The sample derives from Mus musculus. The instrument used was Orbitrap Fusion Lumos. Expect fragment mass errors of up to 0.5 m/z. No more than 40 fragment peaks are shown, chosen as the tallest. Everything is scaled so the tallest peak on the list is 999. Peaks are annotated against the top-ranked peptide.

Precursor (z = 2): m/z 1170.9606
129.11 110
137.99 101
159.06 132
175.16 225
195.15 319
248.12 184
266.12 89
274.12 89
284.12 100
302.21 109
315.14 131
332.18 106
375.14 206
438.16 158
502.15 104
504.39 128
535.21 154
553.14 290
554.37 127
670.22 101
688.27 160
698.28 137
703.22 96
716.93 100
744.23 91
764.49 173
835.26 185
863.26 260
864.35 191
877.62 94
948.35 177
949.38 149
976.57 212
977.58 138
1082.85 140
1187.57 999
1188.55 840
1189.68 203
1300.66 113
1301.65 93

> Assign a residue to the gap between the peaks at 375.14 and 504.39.
gap=129.25; residue=glutamate (E); residue mass=129.04

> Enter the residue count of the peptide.
Residues: 19.

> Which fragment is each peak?
175.16 = y1, 195.15 = b2, 248.12 = b3-H2O, 266.12 = b3, 375.14 = y3, 438.16 = b5, 504.39 = y4, 535.21 = b6-H2O, 553.14 = b6, 764.49 = y6, 1187.57 = y10-H3PO4, 1188.55 = y9, 1189.68 = y9 13C, 1300.66 = y11-H3PO4, 1301.65 = y11-H3PO4 13C

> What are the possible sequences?
- HGAGDDY[+79.9663]FIPS[+79.9663]QEFLEAER | 99%

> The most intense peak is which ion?
Peak at m/z 1187.57, assigned y10-H3PO4: the last 10 residues (PSQEFLEAER), charge 1+ after loss of phosphoric acid.